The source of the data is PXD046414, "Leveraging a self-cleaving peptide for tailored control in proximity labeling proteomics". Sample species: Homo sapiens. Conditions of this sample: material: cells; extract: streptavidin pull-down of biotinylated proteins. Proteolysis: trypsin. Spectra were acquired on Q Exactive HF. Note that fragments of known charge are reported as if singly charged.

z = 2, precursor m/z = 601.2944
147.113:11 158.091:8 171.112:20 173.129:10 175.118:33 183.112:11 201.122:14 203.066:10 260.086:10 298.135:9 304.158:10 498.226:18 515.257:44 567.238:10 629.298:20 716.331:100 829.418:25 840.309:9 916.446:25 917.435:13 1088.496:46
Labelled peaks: 175.12 y1 | 304.16 y2 | 515.26 y4 | 629.30 y5 | 716.33 y6 | 829.42 y7 | 916.45 y8 | 1088.50 y10 | 171.11 b2 | 158.09 y1-NH3 | 498.23 y4-NH3 | 173.13 SL-CO internal | 183.11 SL-H2O internal | 201.12 SL internal | 203.07 DS internal | 260.09 GDS internal
Best hit: LGDSLSNPNER
Estimated confidence: 99%
Next best: nothing close
Chemical formula: C48H80N16O20
Monoisotopic mass: 1200.5735 Da
Mass error: +0.6 ppm
Backbone bonds with an ion: 9 of 10
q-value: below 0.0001
Precursor neutral mass: 1200.574 Da